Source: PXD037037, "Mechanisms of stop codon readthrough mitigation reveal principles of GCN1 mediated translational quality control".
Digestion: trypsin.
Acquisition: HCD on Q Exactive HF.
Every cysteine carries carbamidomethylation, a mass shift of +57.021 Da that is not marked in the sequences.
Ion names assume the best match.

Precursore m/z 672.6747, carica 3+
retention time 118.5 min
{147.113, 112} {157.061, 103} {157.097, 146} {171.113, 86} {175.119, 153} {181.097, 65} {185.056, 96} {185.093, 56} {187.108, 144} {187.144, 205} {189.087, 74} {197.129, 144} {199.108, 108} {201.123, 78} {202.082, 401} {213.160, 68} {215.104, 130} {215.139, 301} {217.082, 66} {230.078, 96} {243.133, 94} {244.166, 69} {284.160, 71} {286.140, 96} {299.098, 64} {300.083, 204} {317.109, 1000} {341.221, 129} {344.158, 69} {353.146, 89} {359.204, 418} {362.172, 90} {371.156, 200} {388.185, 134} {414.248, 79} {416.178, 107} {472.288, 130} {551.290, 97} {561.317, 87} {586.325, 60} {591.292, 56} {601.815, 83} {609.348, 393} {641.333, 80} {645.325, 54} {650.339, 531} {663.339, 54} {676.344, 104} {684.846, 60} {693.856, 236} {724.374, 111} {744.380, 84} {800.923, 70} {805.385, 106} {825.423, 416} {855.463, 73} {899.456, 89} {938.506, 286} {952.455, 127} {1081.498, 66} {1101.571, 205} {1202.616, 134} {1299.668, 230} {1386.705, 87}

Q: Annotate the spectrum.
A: 175.119 (y1) | 359.204 (y3) | 472.288 (y4) | 609.348 (y5) | 724.374 (y6) | 825.423 (y7) | 938.506 (y8) | 1101.571 (y9) | 551.290 (y9^2) | 1202.616 (y10) | 601.815 (y10^2) | 1299.668 (y11) | 650.339 (y11^2) | 1386.705 (y12) | 693.856 (y12^2) | 744.380 (y13^2) | 800.923 (y14^2) | 202.082 (b2) | 317.109 (b3) | 416.178 (b4) | 641.333 (y11-H2O^2) | 684.846 (y12-H2O^2) | 899.456 (y16-NH3^2) | 185.056 (b2-NH3) | 299.098 (b3-H2O) | 300.083 (b3-NH3) | 388.185 (a4) | 157.097 (SP-CO internal) | 171.113 (PT-CO internal) | 181.097 (PT-H2O internal) | 185.093 (SP internal) | 187.108 (DV-CO internal) | 187.144 (LT-CO internal) | 189.087 (TS internal) | 197.129 (LT-H2O internal) | 199.108 (PT internal) | 213.160 (VL internal) | 215.104 (DV internal) | 215.139 (LT internal) | 217.082 (TD internal) | 230.078 (ND internal) | 286.140 (TSP internal) | 344.158 (PTY-H2O internal) | 362.172 (PTY internal)

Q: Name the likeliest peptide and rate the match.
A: SNDVLTSPTYITDHLPSR
Conf.: near certain, 99%

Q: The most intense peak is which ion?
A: m/z 317.109 represents b3, namely the first 3 residues (SND), charge 1+.

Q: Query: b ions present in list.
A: b2, b3 and b4.